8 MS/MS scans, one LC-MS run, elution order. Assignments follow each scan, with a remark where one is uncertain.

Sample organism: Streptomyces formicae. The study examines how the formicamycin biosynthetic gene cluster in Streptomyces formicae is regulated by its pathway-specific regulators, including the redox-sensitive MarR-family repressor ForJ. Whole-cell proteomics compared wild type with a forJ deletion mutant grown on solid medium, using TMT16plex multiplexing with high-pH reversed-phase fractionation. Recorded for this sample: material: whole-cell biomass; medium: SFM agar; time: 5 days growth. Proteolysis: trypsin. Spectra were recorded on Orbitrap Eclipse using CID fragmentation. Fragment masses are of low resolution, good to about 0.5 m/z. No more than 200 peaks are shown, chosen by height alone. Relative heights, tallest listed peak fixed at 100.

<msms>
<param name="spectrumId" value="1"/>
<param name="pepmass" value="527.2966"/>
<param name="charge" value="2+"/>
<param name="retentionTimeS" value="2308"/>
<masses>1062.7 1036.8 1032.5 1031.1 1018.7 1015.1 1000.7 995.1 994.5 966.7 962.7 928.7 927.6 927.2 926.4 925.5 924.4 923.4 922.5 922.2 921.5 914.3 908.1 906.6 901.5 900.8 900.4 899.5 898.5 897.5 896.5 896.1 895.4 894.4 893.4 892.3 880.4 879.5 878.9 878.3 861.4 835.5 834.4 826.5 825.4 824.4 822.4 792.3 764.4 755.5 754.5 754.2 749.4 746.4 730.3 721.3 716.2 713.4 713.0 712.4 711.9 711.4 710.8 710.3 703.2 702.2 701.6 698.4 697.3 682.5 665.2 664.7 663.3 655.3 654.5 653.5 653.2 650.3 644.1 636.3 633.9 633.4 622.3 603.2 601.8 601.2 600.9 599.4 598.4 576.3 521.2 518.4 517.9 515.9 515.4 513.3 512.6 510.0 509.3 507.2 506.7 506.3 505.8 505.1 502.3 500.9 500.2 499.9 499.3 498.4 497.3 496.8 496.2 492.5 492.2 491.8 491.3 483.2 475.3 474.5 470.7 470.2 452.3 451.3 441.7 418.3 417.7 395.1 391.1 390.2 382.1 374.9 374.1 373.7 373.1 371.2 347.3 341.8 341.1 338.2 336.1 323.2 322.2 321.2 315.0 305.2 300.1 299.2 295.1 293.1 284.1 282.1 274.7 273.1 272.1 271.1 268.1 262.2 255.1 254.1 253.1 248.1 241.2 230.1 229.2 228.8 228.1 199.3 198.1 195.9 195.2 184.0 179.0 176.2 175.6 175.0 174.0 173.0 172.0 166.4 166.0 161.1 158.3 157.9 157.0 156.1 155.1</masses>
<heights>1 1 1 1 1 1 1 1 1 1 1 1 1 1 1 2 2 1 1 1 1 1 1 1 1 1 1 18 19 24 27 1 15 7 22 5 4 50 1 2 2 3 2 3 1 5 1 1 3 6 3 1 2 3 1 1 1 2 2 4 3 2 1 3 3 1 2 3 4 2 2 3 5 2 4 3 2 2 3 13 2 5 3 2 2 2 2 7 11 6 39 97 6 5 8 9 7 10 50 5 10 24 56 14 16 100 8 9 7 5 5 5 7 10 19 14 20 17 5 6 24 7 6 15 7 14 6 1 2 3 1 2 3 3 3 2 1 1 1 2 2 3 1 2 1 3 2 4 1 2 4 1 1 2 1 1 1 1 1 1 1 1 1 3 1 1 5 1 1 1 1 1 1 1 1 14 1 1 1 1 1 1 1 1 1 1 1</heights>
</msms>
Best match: [+304.2071]-IGTSTDR (0.50); alternatively something unlisted (0.50)
Fragment ions: y_1 = 175.0, y_6 = 636.3, b_1 = 418.3, b_3 = 576.3, b_4 = 663.3, b_5 = 764.4, b_6 = 879.5, y_2-NH3 = 273.1, y_3-H2O = 373.1, y_3-NH3 = 374.1, b_5-H2O = 746.4, precursor-H2O 2+ = 518.4, b_6 isotope = 880.4

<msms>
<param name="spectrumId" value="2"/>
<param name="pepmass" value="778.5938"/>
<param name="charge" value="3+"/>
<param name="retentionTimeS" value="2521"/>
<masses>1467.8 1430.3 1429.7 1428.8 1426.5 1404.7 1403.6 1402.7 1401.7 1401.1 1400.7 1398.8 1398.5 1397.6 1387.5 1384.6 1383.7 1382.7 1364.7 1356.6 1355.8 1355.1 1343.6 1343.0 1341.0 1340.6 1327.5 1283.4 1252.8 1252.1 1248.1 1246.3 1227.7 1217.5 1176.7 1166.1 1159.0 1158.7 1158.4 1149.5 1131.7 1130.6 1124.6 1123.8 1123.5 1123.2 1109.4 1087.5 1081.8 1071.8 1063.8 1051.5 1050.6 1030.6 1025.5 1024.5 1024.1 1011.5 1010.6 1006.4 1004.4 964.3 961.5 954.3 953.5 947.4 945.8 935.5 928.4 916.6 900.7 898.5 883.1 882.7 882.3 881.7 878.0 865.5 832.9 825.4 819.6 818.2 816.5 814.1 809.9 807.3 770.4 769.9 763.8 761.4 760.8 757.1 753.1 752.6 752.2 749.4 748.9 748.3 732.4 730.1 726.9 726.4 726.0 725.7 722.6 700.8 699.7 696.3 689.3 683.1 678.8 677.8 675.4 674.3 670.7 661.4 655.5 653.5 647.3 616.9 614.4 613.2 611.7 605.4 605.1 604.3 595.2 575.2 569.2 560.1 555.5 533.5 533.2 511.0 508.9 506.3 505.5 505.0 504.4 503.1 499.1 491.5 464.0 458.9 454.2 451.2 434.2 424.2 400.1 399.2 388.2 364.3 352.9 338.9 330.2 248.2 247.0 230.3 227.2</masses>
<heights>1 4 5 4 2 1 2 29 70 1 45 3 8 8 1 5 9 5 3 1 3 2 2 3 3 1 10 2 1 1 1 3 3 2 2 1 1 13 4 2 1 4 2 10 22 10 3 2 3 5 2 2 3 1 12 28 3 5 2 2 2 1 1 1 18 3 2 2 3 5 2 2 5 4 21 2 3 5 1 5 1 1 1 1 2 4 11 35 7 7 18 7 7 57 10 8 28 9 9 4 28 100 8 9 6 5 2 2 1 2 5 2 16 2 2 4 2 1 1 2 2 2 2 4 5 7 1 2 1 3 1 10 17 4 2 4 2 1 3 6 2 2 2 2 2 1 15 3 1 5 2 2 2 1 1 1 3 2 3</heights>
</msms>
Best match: unidentified

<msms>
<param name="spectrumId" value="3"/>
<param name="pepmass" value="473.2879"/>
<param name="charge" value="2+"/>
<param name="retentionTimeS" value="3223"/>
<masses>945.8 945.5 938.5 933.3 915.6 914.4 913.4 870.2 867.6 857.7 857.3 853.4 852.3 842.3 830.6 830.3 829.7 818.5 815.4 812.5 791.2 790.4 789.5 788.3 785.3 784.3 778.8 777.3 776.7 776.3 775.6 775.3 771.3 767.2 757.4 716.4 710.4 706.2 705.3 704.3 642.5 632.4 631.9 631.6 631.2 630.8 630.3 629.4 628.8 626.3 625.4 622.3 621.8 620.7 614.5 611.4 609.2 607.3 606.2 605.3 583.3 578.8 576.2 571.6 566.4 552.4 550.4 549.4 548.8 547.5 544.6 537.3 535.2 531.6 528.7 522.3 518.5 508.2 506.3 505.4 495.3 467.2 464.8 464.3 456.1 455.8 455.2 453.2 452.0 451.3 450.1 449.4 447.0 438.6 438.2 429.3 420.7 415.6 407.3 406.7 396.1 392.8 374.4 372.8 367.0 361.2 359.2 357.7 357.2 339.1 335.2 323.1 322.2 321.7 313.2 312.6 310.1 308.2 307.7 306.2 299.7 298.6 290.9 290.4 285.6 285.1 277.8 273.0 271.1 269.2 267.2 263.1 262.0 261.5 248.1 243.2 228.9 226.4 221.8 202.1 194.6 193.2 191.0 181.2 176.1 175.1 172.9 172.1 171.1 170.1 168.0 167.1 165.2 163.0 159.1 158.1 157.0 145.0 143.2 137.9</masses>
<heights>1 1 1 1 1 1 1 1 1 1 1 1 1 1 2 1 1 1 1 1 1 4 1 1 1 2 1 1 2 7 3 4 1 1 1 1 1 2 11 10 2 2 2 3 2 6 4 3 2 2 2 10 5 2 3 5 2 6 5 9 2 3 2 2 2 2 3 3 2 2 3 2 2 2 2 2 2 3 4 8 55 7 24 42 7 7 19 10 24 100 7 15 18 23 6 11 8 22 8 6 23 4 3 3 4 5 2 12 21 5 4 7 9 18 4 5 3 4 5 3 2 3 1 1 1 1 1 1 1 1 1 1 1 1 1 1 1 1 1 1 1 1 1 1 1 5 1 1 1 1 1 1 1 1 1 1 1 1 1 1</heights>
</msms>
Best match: not identified

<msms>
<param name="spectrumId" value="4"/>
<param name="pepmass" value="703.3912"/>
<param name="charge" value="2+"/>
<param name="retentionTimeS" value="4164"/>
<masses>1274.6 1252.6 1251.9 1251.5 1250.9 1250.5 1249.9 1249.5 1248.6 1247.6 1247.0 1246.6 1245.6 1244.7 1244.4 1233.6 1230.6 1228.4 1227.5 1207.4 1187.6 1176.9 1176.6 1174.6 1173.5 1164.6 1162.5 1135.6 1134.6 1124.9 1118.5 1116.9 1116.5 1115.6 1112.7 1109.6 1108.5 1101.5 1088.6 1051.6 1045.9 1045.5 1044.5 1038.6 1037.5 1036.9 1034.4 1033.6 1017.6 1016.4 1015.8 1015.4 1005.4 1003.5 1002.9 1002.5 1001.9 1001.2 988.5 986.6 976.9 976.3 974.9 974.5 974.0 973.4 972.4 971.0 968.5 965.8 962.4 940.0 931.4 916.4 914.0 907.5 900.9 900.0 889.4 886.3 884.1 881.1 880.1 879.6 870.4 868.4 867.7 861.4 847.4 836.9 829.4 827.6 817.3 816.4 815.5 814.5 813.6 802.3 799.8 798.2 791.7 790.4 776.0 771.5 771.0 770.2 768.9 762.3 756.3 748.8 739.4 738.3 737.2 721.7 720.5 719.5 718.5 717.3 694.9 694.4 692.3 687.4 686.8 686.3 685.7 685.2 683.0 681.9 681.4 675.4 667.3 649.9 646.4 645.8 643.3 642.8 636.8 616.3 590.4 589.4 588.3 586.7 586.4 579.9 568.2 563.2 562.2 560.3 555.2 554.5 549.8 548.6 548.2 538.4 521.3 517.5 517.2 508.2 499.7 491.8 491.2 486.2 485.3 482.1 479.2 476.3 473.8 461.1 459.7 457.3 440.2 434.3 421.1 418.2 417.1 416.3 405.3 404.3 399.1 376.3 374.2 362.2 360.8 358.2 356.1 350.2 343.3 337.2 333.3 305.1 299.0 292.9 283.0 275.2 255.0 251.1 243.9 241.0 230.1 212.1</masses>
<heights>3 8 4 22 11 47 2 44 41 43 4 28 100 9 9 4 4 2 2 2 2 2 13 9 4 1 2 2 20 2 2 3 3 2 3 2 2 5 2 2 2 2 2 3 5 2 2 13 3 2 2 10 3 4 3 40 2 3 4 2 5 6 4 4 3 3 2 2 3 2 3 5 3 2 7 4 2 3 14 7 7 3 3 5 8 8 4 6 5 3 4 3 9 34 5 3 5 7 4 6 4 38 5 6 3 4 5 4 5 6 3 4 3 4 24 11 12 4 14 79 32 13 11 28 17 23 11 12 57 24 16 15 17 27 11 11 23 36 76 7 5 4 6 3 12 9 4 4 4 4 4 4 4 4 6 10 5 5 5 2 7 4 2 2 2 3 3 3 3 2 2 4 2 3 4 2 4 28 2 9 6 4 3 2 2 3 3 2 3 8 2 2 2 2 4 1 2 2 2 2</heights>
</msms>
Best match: [+304.2071]-VLSGEGWTPR (0.90)
Fragment ions: y_5 = 616.3, y_7 = 802.3, y_8 = 889.4, y_9 = 1002.5, b_1 = 404.3, b_5 = 790.4, b_6 = 847.4, b_7 = 1033.6, b_8 = 1134.6, b_3-H2O = 586.4, b_4-H2O = 643.3, b_6-H2O = 829.4, b_8-H2O = 1116.5, a_1 = 376.3, precursor-H2O 2+ = 694.4, b_1 isotope = 405.3, b_7 isotope = 1034.4, b_8 isotope = 1135.6

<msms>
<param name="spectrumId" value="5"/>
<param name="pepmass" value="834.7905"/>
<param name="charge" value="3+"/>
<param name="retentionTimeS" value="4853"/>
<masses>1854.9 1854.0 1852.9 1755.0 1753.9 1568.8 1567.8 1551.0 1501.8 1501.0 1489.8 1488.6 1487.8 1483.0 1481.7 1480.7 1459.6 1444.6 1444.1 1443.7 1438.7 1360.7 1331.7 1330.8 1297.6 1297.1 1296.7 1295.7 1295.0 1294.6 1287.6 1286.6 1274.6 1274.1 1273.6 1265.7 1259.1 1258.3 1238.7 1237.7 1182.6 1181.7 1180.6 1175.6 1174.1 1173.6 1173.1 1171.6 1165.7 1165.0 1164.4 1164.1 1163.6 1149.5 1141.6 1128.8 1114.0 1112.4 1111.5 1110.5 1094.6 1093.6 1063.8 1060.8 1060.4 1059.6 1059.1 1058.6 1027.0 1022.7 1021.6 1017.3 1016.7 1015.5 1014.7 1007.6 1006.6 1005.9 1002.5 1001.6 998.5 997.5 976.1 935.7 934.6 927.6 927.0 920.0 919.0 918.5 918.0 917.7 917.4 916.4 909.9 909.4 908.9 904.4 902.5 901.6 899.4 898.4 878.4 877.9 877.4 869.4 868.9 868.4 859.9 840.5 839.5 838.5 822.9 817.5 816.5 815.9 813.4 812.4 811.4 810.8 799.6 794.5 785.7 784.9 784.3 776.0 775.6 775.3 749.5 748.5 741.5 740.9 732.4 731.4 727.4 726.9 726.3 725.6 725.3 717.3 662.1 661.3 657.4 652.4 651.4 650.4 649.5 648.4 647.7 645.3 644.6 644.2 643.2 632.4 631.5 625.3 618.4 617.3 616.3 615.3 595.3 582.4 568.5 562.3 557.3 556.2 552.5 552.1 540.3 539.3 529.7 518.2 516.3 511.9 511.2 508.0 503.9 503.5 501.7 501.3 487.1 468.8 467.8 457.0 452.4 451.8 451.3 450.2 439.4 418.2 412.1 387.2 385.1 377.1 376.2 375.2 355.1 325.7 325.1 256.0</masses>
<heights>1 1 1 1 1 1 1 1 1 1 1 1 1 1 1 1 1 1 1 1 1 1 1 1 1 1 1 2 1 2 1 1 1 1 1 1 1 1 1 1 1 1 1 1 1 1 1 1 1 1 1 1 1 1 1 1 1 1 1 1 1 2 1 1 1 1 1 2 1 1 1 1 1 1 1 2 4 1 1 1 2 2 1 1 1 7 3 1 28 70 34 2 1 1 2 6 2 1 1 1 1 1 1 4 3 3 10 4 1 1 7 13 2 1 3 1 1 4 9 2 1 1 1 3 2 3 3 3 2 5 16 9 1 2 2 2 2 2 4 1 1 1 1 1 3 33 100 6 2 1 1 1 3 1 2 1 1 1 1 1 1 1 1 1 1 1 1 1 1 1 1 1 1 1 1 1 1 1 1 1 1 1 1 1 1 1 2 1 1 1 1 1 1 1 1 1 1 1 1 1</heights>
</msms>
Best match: [+304.2071]-AYGELPASSGGWSVSVPTK[+304.2071] with an M+1 precursor (0.90)
Fragment ions: y_3 = 649.5, b_4 = 725.3, b_5 = 838.5, b_7 = 1006.6, b_11 = 1294.6, b_12 2+ = 740.9, b_15 2+ = 877.4, b_16 2+ = 927.0, y_3-H2O = 631.5, b_15-H2O 2+ = 868.4, b_16-H2O 2+ = 918.0, y_3-H2O isotope = 632.4, y_3 isotope = 650.4, b_5 isotope = 839.5, b_7 isotope = 1007.6

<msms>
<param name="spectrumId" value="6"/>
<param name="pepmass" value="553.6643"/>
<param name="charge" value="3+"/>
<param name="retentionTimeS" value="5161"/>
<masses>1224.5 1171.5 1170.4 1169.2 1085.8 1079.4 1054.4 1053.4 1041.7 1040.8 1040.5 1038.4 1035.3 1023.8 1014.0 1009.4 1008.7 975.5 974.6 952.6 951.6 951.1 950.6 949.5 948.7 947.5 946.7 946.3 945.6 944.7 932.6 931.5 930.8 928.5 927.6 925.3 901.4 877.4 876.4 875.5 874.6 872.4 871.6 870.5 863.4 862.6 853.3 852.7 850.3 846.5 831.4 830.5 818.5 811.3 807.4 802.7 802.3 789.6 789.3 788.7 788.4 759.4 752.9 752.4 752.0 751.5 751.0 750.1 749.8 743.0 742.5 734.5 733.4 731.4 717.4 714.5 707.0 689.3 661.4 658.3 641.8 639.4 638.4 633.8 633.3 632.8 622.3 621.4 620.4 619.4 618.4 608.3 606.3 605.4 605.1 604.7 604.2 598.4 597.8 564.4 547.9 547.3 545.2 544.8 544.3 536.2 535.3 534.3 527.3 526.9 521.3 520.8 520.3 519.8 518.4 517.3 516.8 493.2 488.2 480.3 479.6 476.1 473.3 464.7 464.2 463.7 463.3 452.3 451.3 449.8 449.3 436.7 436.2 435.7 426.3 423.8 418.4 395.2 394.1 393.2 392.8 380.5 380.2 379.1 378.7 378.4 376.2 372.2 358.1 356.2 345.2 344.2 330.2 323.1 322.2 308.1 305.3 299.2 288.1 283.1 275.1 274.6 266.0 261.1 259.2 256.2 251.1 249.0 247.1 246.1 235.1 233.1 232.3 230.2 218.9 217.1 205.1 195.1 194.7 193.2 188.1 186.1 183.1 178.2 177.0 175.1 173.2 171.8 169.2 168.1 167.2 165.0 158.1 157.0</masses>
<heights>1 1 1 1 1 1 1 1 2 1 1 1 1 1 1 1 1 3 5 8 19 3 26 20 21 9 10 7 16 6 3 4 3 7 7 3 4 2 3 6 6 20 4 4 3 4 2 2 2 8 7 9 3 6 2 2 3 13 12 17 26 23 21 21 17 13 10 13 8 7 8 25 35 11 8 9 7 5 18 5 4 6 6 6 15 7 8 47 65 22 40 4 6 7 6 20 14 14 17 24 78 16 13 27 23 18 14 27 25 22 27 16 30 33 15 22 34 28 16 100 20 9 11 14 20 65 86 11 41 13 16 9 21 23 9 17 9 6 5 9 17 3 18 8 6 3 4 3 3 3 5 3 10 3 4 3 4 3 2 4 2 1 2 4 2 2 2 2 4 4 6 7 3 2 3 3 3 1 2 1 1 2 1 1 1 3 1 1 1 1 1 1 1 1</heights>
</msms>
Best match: no reliable match

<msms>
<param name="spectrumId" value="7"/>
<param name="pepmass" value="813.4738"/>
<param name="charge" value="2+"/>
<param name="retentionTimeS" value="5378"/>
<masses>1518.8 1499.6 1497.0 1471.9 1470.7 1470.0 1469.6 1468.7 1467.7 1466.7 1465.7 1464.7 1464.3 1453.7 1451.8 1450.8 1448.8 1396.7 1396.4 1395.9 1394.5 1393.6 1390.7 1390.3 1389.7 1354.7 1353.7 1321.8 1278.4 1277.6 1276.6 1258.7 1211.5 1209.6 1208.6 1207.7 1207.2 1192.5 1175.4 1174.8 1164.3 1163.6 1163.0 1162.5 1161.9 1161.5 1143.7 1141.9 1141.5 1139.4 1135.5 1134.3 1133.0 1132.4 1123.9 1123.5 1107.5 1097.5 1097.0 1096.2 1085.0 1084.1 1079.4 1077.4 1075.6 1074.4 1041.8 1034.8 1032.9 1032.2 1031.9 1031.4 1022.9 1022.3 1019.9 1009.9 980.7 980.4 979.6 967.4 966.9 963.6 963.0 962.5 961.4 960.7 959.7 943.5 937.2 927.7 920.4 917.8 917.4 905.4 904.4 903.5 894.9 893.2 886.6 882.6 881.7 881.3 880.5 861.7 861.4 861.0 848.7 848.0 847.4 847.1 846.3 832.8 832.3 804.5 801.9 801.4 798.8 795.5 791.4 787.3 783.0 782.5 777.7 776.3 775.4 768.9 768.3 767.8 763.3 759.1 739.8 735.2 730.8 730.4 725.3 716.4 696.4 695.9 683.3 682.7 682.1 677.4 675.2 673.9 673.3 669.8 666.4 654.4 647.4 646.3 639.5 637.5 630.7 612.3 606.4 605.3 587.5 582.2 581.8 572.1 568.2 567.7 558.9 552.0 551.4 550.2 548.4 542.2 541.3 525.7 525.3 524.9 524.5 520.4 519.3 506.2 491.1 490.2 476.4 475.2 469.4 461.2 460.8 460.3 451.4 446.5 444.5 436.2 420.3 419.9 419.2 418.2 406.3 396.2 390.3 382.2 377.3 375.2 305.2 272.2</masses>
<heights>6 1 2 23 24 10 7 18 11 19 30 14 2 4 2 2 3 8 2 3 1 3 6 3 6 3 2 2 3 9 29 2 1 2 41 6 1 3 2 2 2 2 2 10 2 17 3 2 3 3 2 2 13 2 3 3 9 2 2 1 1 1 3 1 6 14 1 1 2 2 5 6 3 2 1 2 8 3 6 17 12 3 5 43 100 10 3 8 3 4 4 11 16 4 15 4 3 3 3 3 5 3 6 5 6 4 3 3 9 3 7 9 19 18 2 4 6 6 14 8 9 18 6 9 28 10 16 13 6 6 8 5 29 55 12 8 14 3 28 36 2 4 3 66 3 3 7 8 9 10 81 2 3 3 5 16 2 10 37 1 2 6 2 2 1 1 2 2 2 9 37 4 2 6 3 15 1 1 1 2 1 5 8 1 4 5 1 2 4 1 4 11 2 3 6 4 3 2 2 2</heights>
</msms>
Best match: unidentified

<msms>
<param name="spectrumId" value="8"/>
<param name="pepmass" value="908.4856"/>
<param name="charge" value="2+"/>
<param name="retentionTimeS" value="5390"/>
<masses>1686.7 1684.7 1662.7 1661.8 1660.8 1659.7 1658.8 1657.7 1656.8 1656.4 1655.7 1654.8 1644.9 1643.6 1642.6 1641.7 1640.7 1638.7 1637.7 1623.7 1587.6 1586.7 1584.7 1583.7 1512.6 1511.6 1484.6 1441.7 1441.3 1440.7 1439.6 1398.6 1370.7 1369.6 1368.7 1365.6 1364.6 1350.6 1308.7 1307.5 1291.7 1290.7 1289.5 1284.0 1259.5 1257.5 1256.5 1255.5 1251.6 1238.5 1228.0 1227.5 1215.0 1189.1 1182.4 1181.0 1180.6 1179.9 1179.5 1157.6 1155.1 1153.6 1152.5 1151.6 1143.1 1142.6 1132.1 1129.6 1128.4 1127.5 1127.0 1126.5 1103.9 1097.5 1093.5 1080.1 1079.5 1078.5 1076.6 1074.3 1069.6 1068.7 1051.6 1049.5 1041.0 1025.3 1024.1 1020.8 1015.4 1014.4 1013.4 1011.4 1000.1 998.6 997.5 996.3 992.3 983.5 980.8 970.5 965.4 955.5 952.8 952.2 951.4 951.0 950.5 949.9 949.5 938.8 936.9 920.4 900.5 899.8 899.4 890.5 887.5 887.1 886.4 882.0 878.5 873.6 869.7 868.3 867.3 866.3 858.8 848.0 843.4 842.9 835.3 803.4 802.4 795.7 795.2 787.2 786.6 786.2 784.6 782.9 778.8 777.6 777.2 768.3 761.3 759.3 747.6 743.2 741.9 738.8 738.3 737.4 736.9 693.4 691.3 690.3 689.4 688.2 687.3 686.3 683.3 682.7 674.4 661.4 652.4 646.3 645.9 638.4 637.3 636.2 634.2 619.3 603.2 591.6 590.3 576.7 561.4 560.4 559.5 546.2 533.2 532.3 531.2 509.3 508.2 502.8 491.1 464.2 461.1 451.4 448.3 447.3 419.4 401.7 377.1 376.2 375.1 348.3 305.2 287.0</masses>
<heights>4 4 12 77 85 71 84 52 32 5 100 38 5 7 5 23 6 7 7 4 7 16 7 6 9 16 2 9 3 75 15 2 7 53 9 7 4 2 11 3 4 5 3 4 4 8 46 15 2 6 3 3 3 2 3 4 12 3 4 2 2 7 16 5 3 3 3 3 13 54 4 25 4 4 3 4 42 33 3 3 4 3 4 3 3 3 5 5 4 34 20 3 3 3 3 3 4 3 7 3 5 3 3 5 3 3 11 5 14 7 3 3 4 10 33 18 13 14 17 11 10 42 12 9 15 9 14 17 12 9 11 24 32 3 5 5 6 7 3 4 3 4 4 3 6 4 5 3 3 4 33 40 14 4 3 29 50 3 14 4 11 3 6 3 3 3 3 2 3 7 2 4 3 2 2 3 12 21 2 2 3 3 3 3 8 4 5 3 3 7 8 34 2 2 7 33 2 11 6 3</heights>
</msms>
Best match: [+304.2071]-AALELFETQGFER with an M+1 precursor (0.90)
Fragment ions: y_4 = 508.2, y_6 = 737.4, y_7 = 866.3, y_8 = 1013.4, y_9 = 1126.5, y_10 = 1255.5, y_11 = 1368.7, y_12 = 1439.6, b_1 = 376.2, b_2 = 447.3, b_3 = 560.4, b_4 = 689.4, b_5 = 802.4, b_6 = 949.5, b_7 = 1078.5, b_11 = 1511.6, y_10-NH3 = 1238.5, y_11-H2O = 1350.6, b_9-NH3 = 1290.7, a_1 = 348.3, a_4 = 661.4, b_1 isotope = 377.1, b_2 isotope = 448.3, y_4 isotope = 509.3, b_4 isotope = 690.3, b_9-NH3 isotope = 1291.7, b_11 isotope = 1512.6